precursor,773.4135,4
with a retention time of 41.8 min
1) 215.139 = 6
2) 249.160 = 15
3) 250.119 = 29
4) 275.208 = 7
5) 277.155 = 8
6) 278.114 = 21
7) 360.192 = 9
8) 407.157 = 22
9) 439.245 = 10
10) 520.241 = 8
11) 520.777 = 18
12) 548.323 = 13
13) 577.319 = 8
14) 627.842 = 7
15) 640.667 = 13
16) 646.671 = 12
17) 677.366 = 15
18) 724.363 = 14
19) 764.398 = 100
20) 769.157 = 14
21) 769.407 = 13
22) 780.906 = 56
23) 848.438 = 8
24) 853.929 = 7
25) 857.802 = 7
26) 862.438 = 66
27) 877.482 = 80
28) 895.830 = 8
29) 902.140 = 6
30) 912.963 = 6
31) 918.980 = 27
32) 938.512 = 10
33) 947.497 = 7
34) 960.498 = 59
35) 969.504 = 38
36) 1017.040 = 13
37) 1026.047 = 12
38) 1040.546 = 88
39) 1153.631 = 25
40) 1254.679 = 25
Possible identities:
  NYEIKNEADRTLIYITLYISEC(cam)LKK (prob. 0.99)
Calculated monoisotopic mass: 3089.6107 Da
Precursor error: +4.6 ppm
Matched intensity: 95%
Organism: Homo sapiens
Measured neutral mass: 3089.625 Da
Order taken from the database: N1-Y2, K5-L12, C22-L23
What each peak is:
1) 215.139 = 6 [TL internal]
2) 249.160 = 15 [IY-CO internal]
3) 250.119 = 29 [a2]
4) 275.208 = 7 [y2]
5) 277.155 = 8 [IY internal]
6) 278.114 = 21 [b2]
7) 360.192 = 9 [?]
8) 407.157 = 22 [b3]
9) 439.245 = 10 [y7²⁺]
10) 520.241 = 8 [b4]
11) 520.777 = 18 [y8²⁺]
12) 548.323 = 13 [y4]
13) 577.319 = 8 [y9²⁺]
14) 627.842 = 7 [y10²⁺]
15) 640.667 = 13 [?]
16) 646.671 = 12 [b16³⁺]
17) 677.366 = 15 [y5]
18) 724.363 = 14 [b12²⁺]
19) 764.398 = 100 [y6]
20) 769.157 = 14 [precursor-NH3⁴⁺]
21) 769.407 = 13 [precursor-NH3⁴⁺ M+1]
22) 780.906 = 56 [b13²⁺]
23) 848.438 = 8 [b21³⁺]
24) 853.929 = 7 [b14-NH3²⁺]
25) 857.802 = 7 [y21³⁺]
26) 862.438 = 66 [b14²⁺]
27) 877.482 = 80 [y7]
28) 895.830 = 8 [?]
29) 902.140 = 6 [?]
30) 912.963 = 6 [?]
31) 918.980 = 27 [b15²⁺]
32) 938.512 = 10 [y23³⁺]
33) 947.497 = 7 [?]
34) 960.498 = 59 [b16-H2O²⁺]
35) 969.504 = 38 [b16²⁺]
36) 1017.040 = 13 [b17-H2O²⁺]
37) 1026.047 = 12 [b17²⁺]
38) 1040.546 = 88 [y8]
39) 1153.631 = 25 [y9]
40) 1254.679 = 25 [y10]

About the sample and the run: The sample material stems from Homo sapiens. Recorded for this sample: strain: HEK293T; material: cells; treatment: MAGED2 R446C bait; genotype: MAGED2 R446C. Digested with trypsin. Precursors were fragmented using HCD.